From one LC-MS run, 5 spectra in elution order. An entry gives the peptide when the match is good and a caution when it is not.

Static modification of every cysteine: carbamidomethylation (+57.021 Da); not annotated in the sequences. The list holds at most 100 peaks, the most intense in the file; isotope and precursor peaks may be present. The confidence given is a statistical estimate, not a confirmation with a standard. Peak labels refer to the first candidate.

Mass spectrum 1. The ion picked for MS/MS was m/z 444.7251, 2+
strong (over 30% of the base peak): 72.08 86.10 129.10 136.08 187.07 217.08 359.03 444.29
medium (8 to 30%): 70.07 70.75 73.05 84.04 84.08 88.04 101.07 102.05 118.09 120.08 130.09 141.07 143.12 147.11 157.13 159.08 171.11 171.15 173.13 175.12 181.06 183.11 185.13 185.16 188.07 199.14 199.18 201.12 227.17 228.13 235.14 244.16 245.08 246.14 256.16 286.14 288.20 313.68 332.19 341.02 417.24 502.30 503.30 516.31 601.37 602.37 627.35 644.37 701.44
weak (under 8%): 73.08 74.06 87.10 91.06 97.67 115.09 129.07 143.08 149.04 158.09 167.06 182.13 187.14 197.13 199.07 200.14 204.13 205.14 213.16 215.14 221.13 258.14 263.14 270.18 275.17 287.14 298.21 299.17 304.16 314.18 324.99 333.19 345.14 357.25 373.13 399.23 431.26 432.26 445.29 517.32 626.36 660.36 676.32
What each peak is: 175.12 -> y1 | 288.20 -> y2 | 417.24 -> y3 | 516.31 -> y4 | 644.37 -> y5 | 245.08 -> b2 | 373.13 -> b3 | 158.09 -> y1-NH3 | 399.23 -> y3-H2O | 626.36 -> y5-H2O | 627.35 -> y5-NH3 | 313.68 -> y5-H2O²⁺ | 88.04 -> a1 | 217.08 -> a2 | 345.14 -> a3 | 72.08 -> imm(V) | 84.04 -> imm(E-H2O) | 86.10 -> imm(L/I) | 101.07 -> imm(Q) | 102.05 -> imm(E) | 73.08 -> imm(V) isotope | 87.10 -> imm(L/I) isotope | 314.18 -> y5-H2O²⁺ isotope | 517.32 -> y4 isotope
Best hit: N[Deamidated]EQVEIR
Match probability: 75%

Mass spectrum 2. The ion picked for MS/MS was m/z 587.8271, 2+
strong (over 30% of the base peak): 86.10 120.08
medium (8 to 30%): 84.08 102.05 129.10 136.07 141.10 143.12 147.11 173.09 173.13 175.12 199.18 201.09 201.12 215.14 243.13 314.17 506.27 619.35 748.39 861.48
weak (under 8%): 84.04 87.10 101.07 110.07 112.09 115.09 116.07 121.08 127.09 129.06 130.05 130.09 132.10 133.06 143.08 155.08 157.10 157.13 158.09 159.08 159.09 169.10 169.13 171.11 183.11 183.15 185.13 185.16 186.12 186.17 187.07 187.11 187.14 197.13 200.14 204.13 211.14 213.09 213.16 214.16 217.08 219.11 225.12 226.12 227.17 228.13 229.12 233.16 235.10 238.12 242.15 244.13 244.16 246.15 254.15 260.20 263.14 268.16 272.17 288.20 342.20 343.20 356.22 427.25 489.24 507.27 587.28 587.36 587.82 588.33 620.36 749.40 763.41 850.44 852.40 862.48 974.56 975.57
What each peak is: 175.12 -> y1 | 246.15 -> y2 | 506.27 -> y4 | 619.35 -> y5 | 748.39 -> y6 | 861.48 -> y7 | 974.56 -> y8 | 201.09 -> b2 | 314.17 -> b3 | 427.25 -> b4 | 158.09 -> y1-NH3 | 489.24 -> y4-NH3 | 173.09 -> a2 | 587.82 -> precursor²⁺ | 84.04 -> imm(E-H2O) | 86.10 -> imm(L/I) | 102.05 -> imm(E) | 112.09 -> imm(R-NH3) | 136.07 -> imm(Y) | 87.10 -> imm(L/I) isotope | 507.27 -> y4 isotope | 620.36 -> y5 isotope | 749.40 -> y6 isotope | 862.48 -> y7 isotope
Best hit: AQ[Deamidated]LLELPYAR
Match probability: 98%

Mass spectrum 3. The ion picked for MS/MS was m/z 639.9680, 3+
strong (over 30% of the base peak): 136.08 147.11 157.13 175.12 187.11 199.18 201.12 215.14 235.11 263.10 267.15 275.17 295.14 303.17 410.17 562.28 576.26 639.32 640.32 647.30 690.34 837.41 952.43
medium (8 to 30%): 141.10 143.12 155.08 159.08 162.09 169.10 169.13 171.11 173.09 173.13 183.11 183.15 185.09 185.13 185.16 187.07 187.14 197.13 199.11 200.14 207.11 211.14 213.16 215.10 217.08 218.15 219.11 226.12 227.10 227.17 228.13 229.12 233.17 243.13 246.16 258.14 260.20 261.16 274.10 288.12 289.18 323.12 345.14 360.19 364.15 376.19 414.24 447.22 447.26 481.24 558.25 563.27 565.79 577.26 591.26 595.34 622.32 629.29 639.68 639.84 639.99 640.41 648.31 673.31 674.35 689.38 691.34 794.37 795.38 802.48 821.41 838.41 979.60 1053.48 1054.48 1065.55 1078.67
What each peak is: 147.11 -> y1 | 218.15 -> y2 | 289.18 -> y3 | 447.26 -> y5 | 562.28 -> y6 | 690.34 -> y7 | 837.41 -> y8 | 952.43 -> y9 | 1053.48 -> y10 | 303.17 -> b2 | 360.19 -> b3 | 447.22 -> b4 | 576.26 -> b5 | 647.30 -> b6 | 794.37 -> b7 | 200.14 -> y2-H2O | 201.12 -> y2-NH3 | 673.31 -> y7-NH3 | 558.25 -> b5-H2O | 629.29 -> b6-H2O | 275.17 -> a2 | 274.10 -> internal-GSE | 288.12 -> internal-SEA | 345.14 -> internal-GSEA | 364.15 -> internal-TDF | 136.08 -> imm(Y) | 577.26 -> b5 isotope | 648.31 -> b6 isotope | 691.34 -> y7 isotope | 838.41 -> y8 isotope | 1054.48 -> y10 isotope
Best hit: [Delta:H(2)C(2)]-LYGSEAFATDFQDSAAAK
Match probability: 90%

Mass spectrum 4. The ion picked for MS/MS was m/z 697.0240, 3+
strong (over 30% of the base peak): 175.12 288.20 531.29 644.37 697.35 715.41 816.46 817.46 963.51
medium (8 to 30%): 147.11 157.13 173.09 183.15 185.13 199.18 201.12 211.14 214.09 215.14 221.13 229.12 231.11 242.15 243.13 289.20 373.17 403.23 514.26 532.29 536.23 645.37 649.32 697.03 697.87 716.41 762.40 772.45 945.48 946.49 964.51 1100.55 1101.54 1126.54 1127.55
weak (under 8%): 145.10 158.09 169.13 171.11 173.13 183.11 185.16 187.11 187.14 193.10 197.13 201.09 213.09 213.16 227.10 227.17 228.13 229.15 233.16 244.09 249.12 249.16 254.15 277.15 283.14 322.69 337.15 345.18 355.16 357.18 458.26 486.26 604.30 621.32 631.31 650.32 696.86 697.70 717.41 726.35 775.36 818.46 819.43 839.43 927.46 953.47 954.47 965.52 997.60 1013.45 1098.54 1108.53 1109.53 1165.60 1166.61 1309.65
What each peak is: 175.12 -> y1 | 288.20 -> y2 | 403.23 -> y3 | 531.29 -> y4 | 644.37 -> y5 | 322.69 -> y5²⁺ | 715.41 -> y6 | 816.46 -> y7 | 229.12 -> b2 | 373.17 -> b4 | 486.26 -> b5 | 649.32 -> b6 | 762.40 -> b7 | 819.43 -> b8 | 1126.54 -> b11 | 158.09 -> y1-NH3 | 514.26 -> y4-NH3 | 1165.60 -> y10-H2O | 1309.65 -> y12-H2O | 355.16 -> b4-H2O | 631.31 -> b6-H2O | 1108.53 -> b11-H2O | 201.12 -> a2 | 458.26 -> a5 | 621.32 -> a6 | 1098.54 -> a11 | 697.03 -> precursor³⁺ | 145.10 -> internal-TA-CO | 157.13 -> internal-AI-CO | 171.11 -> internal-GL | 173.09 -> internal-TA | 185.13 -> internal-AI | 221.13 -> internal-FT-CO | 231.11 -> internal-FT-H2O | 242.15 -> internal-IQ | 244.09 -> internal-QN[Deamidated] | 249.12 -> internal-FT | 249.16 -> internal-LY-CO | 277.15 -> internal-LY | 357.18 -> internal-IQN[Deamidated] | 289.20 -> y2 isotope | 532.29 -> y4 isotope | 645.37 -> y5 isotope | 650.32 -> b6 isotope | 716.41 -> y6 isotope | 817.46 -> y7 isotope | 818.46 -> y7 2nd isotope | 1109.53 -> b11-H2O isotope | 1127.55 -> b11 isotope | 1166.61 -> y10-H2O isotope
Best hit: IDSGLYLGSGYFTAIQN[Deamidated]LR
Match probability: 99%

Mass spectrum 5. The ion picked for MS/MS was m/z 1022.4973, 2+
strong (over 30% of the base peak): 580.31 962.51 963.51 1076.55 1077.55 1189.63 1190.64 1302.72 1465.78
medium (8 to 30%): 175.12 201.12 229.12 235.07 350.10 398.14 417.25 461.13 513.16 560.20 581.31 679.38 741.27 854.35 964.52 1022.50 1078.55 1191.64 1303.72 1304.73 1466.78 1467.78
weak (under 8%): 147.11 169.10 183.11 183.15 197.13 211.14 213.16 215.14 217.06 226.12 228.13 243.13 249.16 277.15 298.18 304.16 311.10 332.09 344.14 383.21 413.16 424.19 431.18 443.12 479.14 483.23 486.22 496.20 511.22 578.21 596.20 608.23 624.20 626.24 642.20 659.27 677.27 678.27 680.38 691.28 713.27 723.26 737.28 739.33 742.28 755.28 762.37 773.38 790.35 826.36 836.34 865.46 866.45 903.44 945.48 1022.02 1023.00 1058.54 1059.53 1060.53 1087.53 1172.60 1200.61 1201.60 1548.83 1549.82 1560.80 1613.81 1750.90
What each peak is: 175.12 -> y1 | 304.16 -> y2 | 417.25 -> y3 | 580.31 -> y4 | 679.38 -> y5 | 865.46 -> y6 | 962.51 -> y7 | 1076.55 -> y8 | 1189.63 -> y9 | 1302.72 -> y10 | 1465.78 -> y11 | 229.12 -> b2 | 344.14 -> b3 | 431.18 -> b4 | 578.21 -> b5 | 741.27 -> b6 | 854.35 -> b7 | 945.48 -> y7-NH3 | 1058.54 -> y8-H2O | 1059.53 -> y8-NH3 | 1172.60 -> y9-NH3 | 1548.83 -> y12-CH4SO | 413.16 -> b4-H2O | 560.20 -> b5-H2O | 677.27 -> b6-CH4SO | 723.26 -> b6-H2O | 903.44 -> b8-CH4SO | 201.12 -> a2 | 713.27 -> a6 | 826.36 -> a7 | 215.14 -> internal-LE-CO | 217.06 -> internal-SM[Oxidation]-H2O | 228.13 -> internal-IN | 235.07 -> internal-SM[Oxidation] | 243.13 -> internal-LE | 249.16 -> internal-YI-CO | 277.15 -> internal-YI | 311.10 -> internal-M[Oxidation]Y | 332.09 -> internal-N[Deamidated]SM[Oxidation]-H2O | 350.10 -> internal-N[Deamidated]SM[Oxidation] | 383.21 -> internal-PWV | 398.14 -> internal-SM[Oxidation]Y | 424.19 -> internal-M[Oxidation]YI | 479.14 -> internal-EN[Deamidated]SM[Oxidation] | 513.16 -> internal-N[Deamidated]SM[Oxidation]Y | 581.31 -> y4 isotope | 678.27 -> b6-CH4SO isotope | 680.38 -> y5 isotope | 866.45 -> y6 isotope | 963.51 -> y7 isotope | 964.52 -> y7 2nd isotope | 1060.53 -> y8-NH3 isotope | 1077.55 -> y8 isotope | 1078.55 -> y8 2nd isotope | 1190.64 -> y9 isotope | 1191.64 -> y9 2nd isotope | 1303.72 -> y10 isotope | 1304.73 -> y10 2nd isotope | 1466.78 -> y11 isotope | 1467.78 -> y11 2nd isotope | 1549.82 -> y12-CH4SO isotope
Best hit: VEN[Deamidated]SM[Oxidation]YIINPWVYLER isolated at M+1
Match probability: 90%

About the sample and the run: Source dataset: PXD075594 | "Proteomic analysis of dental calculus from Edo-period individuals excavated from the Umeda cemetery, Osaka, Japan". The specimen is from Homo sapiens. The digesting enzyme was trypsin. These are HCD spectra acquired on Q Exactive Plus.